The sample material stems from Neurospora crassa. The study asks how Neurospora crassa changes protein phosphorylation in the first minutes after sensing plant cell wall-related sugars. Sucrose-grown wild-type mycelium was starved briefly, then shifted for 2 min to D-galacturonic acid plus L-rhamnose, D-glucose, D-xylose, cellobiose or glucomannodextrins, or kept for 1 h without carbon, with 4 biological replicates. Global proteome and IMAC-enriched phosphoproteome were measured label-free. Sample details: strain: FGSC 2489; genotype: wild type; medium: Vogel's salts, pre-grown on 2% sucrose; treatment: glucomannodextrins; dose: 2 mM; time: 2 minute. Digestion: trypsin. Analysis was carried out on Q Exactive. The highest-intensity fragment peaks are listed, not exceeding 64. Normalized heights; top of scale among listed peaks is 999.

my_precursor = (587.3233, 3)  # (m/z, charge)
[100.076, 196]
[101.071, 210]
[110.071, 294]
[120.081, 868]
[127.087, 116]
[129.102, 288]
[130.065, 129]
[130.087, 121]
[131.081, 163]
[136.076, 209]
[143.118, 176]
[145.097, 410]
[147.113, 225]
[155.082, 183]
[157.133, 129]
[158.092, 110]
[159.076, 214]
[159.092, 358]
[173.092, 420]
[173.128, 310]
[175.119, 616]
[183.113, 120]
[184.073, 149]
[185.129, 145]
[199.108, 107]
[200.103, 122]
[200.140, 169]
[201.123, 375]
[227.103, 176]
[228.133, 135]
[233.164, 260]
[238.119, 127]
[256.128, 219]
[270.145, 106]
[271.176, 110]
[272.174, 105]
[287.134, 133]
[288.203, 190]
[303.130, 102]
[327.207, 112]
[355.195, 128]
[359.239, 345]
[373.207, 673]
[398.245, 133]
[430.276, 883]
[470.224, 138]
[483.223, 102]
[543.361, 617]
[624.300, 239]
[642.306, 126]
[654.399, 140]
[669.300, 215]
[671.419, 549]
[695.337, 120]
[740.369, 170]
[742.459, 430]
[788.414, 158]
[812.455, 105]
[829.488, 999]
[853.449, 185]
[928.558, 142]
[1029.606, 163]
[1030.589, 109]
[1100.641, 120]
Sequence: ATTADSLATVSAQLAAIR
Assignment confidence: 99%
Mods: none
Theoretical neutral mass: 1758.9476 Da
Share of listed intensity explained: 60%
Bonds covered: 12 of 17
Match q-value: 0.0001
From protein: Valine--tRNA ligase, mitochondrial (cyt-20, P28350)
Position in protein: 964-981
Neutral mass: 1758.948 Da
Order not shown by the fragments: A1-T2, T3-L7
Fragment matches: 101.071 is immonium Q, 131.081 is internal SA-CO, 145.097 is a2, 155.082 is b2-H2O, 157.133 is internal LA-CO, 158.092 is y1-NH3, 159.076 is internal SA, 173.092 is b2, 173.128 is internal SL-CO, 175.119 is y1, 183.113 is internal SL-H2O, 185.129 is internal LA, 200.103 is internal AQ, 201.123 is internal SL, 256.128 is b3-H2O, 271.176 is y2-NH3, 287.134 is internal SAQ, 288.203 is y2, 359.239 is y3, 373.207 is internal SLAT, 430.276 is y4, 543.361 is y5, 642.306 is b7-H2O, 654.399 is y6-NH3, 671.419 is y6, 742.459 is y7, 812.455 is y8-NH3, 829.488 is y8, 928.558 is y9, 1029.606 is y10, 1100.641 is y11